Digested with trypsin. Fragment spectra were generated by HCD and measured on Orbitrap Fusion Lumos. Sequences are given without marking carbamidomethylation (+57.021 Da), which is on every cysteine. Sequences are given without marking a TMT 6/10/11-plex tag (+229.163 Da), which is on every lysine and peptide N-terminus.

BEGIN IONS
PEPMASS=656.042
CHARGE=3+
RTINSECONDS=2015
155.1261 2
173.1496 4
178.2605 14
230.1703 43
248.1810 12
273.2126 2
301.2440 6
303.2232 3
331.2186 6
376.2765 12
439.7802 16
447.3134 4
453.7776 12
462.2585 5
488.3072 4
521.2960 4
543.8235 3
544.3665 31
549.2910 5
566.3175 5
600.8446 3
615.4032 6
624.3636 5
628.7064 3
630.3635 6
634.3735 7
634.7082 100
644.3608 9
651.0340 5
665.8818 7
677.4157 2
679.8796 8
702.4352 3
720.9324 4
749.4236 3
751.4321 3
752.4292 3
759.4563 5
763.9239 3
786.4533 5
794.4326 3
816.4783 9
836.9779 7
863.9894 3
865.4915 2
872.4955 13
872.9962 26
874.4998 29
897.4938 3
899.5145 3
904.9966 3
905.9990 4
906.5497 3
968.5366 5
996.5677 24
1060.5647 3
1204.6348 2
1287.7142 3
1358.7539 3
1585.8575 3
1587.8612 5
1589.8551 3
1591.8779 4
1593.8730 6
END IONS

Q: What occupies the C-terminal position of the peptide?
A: Lysine (K)

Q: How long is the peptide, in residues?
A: A total of 13 residues.

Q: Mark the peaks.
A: y1 at 376.2765 | y2 at 447.3134 | y3 at 544.3665 | y4 at 615.4032 | y5 at 702.4352 | y6 at 759.4563 | y7 at 816.4783 | y9 at 1060.5647 | b1 at 331.2186 | b2 at 462.2585 | b3 at 549.2910 | b4 at 906.5497 | b4++ at 453.7776 | y8-CH4SO at 899.5145 | y9-CH4SO at 996.5677 | b9-CH4SO at 1287.7142 | b10-CH4SO at 1358.7539 | a1 at 303.2232 | a3 at 521.2960 | p-CH4SO+++ at 634.7082 | intact tag at 230.1703

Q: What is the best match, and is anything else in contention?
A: TMSKPM[Oxidation]GGSAPAK
Certainty: very strong
Other candidates: none

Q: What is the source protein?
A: Cytoskeleton-associated protein 5 (Ckap5, A0A8C2M2M6), residues 1090 to 1102; it is shared, with other genes numbering 1.